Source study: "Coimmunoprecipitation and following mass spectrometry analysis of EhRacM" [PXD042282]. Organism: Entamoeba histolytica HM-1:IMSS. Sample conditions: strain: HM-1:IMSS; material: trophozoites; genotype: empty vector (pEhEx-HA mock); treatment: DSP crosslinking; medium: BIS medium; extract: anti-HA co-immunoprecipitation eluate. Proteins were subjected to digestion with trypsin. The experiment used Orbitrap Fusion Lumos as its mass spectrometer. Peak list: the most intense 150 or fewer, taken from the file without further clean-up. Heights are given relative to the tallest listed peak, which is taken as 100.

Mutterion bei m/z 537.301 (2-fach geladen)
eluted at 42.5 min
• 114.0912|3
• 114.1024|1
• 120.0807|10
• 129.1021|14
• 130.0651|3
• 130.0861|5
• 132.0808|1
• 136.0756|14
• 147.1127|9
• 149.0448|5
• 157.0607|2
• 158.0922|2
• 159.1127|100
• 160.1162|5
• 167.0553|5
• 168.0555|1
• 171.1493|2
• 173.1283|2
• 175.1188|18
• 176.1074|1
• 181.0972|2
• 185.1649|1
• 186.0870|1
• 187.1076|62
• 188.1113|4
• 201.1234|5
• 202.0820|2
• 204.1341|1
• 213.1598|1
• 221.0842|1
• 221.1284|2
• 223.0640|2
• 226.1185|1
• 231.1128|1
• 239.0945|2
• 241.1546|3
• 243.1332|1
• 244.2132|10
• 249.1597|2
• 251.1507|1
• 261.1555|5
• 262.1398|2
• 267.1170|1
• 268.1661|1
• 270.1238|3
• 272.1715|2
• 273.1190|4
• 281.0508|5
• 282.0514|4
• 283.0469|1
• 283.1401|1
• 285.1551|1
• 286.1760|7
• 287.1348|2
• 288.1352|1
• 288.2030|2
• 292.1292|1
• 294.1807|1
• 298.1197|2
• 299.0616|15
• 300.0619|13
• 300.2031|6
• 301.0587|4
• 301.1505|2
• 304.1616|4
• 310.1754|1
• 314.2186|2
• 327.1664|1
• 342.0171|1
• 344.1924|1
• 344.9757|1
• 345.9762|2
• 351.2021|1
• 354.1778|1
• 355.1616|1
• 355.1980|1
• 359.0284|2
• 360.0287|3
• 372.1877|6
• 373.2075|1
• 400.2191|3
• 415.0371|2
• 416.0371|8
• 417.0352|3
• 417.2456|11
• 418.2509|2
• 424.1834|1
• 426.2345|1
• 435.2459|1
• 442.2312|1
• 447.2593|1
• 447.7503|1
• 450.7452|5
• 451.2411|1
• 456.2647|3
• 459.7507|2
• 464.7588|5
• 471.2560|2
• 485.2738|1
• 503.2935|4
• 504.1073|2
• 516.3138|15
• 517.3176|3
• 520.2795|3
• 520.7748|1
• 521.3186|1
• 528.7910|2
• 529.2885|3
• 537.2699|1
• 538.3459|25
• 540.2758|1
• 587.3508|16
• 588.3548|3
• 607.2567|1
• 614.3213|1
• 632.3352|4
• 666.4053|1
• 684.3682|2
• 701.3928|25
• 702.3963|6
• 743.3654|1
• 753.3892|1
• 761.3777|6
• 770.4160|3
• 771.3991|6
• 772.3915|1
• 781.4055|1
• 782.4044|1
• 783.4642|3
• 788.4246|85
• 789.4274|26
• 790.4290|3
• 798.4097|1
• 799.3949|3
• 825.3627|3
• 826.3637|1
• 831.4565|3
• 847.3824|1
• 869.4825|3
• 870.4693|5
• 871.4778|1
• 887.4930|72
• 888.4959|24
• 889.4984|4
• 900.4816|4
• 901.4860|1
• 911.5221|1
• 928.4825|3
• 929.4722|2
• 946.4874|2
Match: SVVSNAVIER
Estimated probability: 99%
Not ruled out: none close
Mods: none | Bond coverage: 8 of 9 | Protein: adenylyl-sulfate kinase (EHI_179080, C4LUW9) | Location: 316-325 | Taxon: Entamoeba histolytica
Fragment matches: 159.1127 a2, 788.4246 y7, 887.4930 y8, 187.1076 b2, 789.4274 y7 isotope, 701.3928 y6, 888.4959 y8 isotope, 175.1188 y1, 587.3508 y5, 516.3138 y4, 417.2456 y3, 286.1760 b3, 702.3963 y6 isotope, 771.3991 y7-NH3, 372.1877 internal VSNA, 870.4693 y8-NH3, 160.1162 a2 isotope, 188.1113 b2 isotope, 304.1616 y2, 273.1190 internal SNA, 889.4984 y8 2nd isotope, 588.3548 y5 isotope, 517.3176 y4 isotope, 790.4290 y7 2nd isotope, 869.4825 y8-H2O, 400.2191 y3-NH3, 770.4160 y7-H2O, 684.3682 y6-NH3, 202.0820 internal SN, 528.7910 precursor-NH3++, 158.0922 y1-NH3, 287.1348 y2-NH3, 301.1505 internal VSN, 418.2509 y3 isotope, 243.1332 internal IE, 285.1551 internal NAV, 186.0870 internal NA, 268.1661 b3-H2O, 485.2738 y9-NH3++, 871.4778 y8-NH3 isotope, 435.2459 y8-H2O++, 213.1598 internal VI, 294.1807 y5++, 355.1980 b4-H2O, 283.1401 internal VSN-H2O, 373.2075 b4, 185.1649 internal VI-CO, 540.2758 b6-H2O, 351.2021 y6++